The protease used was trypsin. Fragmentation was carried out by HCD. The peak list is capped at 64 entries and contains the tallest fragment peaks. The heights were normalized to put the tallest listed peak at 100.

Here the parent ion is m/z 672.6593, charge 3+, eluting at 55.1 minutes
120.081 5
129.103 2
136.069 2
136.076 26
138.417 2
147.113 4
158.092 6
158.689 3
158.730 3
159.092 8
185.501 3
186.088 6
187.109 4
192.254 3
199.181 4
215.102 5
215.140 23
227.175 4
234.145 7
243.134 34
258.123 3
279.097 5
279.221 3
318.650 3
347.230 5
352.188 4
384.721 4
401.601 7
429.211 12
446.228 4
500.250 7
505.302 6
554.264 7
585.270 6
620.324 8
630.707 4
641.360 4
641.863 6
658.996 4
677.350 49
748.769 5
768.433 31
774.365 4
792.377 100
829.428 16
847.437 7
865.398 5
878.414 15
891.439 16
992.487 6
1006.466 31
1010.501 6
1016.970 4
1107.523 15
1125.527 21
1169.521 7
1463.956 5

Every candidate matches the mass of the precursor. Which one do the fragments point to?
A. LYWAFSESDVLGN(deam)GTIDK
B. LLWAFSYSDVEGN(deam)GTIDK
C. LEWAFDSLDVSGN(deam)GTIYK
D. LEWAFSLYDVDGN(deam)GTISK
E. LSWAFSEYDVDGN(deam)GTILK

D, that is, LEWAFSLYDVDGN(deam)GTISK.

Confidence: confident
What each peak is: 120.081 immonium F | 129.103 y1-H2O | 136.076 immonium Y | 147.113 y1 | 159.092 immonium W | 187.109 int. DV-CO | 215.102 int. DV | 215.140 a2 | 234.145 y2 | 243.134 b2 | 258.123 int. WA | 279.097 int. YD | 347.230 y3 | 429.211 b3 | 446.228 y9++ | 500.250 b4 | 505.302 y5 | 585.270 y11++ | 620.324 y6 | 677.350 y7 | 774.365 y8-H2O | 792.377 y8 | 829.428 b7-H2O | 847.437 b7 | 878.414 y16-H2O++ | 891.439 y9 | 992.487 b8-H2O | 1006.466 y10 | 1010.501 b8 | 1107.523 b9-H2O | 1125.527 b9 | 1169.521 y11